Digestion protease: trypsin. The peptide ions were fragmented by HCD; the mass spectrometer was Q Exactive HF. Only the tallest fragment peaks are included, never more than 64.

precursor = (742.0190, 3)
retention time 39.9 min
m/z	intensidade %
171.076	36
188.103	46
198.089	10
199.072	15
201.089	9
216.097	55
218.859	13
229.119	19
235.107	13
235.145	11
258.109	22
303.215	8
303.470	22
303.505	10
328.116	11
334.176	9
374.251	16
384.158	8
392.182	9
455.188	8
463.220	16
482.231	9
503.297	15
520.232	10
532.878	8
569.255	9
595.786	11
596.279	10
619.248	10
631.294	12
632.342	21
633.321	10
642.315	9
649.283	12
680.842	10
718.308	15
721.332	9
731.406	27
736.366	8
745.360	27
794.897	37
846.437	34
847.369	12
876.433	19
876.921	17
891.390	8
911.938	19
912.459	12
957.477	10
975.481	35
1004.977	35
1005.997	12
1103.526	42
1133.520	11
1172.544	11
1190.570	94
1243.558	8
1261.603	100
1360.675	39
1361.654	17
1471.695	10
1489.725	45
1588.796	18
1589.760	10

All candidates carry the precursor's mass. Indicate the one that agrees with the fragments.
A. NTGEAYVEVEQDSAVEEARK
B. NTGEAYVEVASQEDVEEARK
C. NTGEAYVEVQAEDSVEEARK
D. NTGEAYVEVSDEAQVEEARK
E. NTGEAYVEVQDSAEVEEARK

Best fit: B

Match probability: 99%
Peak assignments:
m/z 188.103: a_2
m/z 198.089: b_2-H2O
m/z 199.072: b_2-NH3
m/z 201.089: EA internal
m/z 216.097: b_2
m/z 229.119: VE internal
m/z 235.107: AY internal
m/z 258.109: QE internal
m/z 303.215: y_2
m/z 334.176: AYV internal
m/z 374.251: y_3
m/z 384.158: b_4-H2O
m/z 392.182: YVE internal
m/z 455.188: b_5-H2O
m/z 463.220: EAYV internal
m/z 503.297: y_4
m/z 595.786: y_10++
m/z 619.248: b_6-NH3
m/z 631.294: y_11++
m/z 632.342: y_5
m/z 680.842: y_12++
m/z 718.308: b_7-NH3
m/z 731.406: y_6
m/z 736.366: y_13-H2O++
m/z 745.360: y_13++
m/z 794.897: y_14++
m/z 846.437: y_7
m/z 876.433: y_15++
m/z 911.938: y_16++
m/z 957.477: y_8-H2O
m/z 975.481: y_8
m/z 1004.977: y_18++
m/z 1103.526: y_9
m/z 1172.544: y_10-H2O
m/z 1190.570: y_10
m/z 1261.603: y_11
m/z 1360.675: y_12
m/z 1471.695: y_13-H2O
m/z 1489.725: y_13
m/z 1588.796: y_14